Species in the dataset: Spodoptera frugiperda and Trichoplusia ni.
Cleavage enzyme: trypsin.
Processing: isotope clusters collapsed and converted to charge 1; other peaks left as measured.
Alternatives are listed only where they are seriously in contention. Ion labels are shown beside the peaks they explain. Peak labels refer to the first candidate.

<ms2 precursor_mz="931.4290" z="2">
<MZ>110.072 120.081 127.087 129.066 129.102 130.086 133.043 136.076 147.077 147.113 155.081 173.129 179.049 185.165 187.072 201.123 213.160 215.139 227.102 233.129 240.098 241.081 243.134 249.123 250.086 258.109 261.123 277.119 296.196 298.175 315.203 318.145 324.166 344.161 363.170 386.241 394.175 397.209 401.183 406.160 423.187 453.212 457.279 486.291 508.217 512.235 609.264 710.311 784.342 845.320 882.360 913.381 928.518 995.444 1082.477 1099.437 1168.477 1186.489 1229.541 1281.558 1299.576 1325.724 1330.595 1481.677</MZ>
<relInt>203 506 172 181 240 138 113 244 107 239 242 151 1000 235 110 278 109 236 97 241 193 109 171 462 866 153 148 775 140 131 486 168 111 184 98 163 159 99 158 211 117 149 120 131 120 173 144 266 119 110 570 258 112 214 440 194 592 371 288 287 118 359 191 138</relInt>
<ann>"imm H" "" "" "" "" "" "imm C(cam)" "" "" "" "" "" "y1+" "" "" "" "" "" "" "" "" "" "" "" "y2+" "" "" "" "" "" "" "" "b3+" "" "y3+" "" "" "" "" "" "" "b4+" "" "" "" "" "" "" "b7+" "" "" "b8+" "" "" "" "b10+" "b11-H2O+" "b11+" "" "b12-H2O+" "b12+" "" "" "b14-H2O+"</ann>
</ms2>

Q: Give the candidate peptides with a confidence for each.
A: SVHETTEEGESLLSLAC(cam) (99%)

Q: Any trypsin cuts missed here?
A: It has none.

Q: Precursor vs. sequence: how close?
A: With a calculated m/z of 931.4278, the error comes to +1.2 ppm.

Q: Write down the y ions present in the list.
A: y1, y2 and y3.

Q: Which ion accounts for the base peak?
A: The m/z 179.049 peak is y1+, meaning the last residue (C), charge 1+.